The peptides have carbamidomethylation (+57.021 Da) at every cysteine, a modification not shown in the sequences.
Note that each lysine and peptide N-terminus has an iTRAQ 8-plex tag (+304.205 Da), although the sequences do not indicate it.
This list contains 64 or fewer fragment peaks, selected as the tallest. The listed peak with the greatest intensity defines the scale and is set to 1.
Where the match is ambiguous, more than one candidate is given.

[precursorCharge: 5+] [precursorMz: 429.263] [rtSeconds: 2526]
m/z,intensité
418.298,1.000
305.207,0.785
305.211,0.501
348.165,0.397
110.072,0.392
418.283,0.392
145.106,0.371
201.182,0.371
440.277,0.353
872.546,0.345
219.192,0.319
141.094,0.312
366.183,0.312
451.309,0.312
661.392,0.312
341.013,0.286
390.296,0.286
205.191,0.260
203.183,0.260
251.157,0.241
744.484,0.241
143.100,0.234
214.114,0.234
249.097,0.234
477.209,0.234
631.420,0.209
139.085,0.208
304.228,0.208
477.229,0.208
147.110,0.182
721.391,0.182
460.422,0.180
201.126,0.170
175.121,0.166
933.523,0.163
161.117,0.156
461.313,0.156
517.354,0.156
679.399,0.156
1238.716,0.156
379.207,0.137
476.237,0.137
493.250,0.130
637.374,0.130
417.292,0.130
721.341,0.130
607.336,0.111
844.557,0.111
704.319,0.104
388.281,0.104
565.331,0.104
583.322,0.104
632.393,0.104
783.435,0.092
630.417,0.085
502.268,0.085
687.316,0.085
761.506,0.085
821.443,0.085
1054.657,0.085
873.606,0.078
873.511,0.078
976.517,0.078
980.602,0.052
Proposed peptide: LVNLQHLDLLNNK (0.90)
Modifications: only the fixed ones; Molecular formula: C82[13C]14H164N26[15N]2O26; Explained intensity: 29%; Bond coverage: 7 of 12; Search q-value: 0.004; Protein's organism: Felis catus; Stretches of unproven order: H6-L10
Labelled peaks: imm(H) at 110.072; tag ion at 305.211; a1 at 390.296; b1 at 418.298; y1 at 451.309; b2 at 517.354; b3 at 631.420; y3-H2O at 661.392; y3 at 679.399; b4 at 744.484; a5 at 844.557; b5 at 872.546

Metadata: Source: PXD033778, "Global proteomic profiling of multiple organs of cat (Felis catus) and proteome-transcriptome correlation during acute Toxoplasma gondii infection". Species sampled: Felis catus. Sample details: time: 7 days post-infection. The peptides come from proteins digested with trypsin. The spectra were recorded on TripleTOF 5600.